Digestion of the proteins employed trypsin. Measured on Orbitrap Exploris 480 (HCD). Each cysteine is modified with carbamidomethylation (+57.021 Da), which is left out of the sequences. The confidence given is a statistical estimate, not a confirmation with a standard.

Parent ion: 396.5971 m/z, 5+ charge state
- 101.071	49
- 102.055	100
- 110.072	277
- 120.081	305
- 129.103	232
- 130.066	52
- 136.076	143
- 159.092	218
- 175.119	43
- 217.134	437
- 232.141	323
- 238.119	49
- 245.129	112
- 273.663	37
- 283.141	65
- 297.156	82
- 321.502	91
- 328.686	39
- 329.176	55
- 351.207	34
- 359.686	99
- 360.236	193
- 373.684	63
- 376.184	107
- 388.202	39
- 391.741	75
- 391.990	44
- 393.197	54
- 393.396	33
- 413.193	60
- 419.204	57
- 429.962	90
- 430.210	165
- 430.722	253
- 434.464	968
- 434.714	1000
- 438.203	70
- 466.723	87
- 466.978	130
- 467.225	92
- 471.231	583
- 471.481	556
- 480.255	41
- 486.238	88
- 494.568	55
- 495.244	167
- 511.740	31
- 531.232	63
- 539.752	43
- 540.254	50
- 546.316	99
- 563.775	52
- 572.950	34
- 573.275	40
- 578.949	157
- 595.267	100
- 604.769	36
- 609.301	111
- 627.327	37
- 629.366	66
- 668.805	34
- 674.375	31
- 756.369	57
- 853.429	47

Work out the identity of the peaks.
175.119: y_1 | 232.141: y_2 | 360.236: y_3 | 546.316: y_4 | 273.663: y_4²⁺ | 674.375: y_5 | 430.722: y_7²⁺ | 495.244: y_8²⁺ | 563.775: y_9²⁺ | 376.184: y_9³⁺ | 419.204: y_10³⁺ | 494.568: y_12³⁺ | 578.949: y_14³⁺ | 245.129: b_2 | 853.429: b_7 | 329.176: y_5-NH3²⁺ | 486.238: y_8-H2O²⁺ | 217.134: a_2 | 480.255: internal-PRPE | 609.301: internal-PRPEE | 101.071: Q immonium | 102.055: E immonium | 110.072: H immonium | 120.081: F immonium | 159.092: W immonium

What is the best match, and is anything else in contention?
PFPRPEEHEGEQWKGR (0.99)